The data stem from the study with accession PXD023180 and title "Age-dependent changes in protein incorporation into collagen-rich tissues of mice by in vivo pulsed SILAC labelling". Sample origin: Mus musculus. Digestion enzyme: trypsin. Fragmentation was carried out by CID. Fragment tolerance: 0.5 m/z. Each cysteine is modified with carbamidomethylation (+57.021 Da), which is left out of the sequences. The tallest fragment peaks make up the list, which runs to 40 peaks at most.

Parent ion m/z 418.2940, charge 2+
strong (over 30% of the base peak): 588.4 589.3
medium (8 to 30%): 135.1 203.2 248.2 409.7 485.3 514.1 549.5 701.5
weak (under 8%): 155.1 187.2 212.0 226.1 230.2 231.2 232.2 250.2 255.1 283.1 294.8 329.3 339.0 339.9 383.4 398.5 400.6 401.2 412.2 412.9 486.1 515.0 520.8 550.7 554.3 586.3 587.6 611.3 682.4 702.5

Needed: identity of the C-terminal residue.
The residue is lysine (K).

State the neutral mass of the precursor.
834.573 Da = 2 × (m/z − 1.00728).

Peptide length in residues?
8 residues long.

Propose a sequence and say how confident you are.
1. K[Label:13C(6)]LPVAAPK[Label:13C(6)] [0.98]

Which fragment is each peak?
y2 (250.2), y6 (588.4), y7 (701.5), b2 (248.2), b6 (586.3), y1-18 (135.1), b2-18 (230.2), b2-17 (231.2), y6 isotope (589.3), y7 isotope (702.5)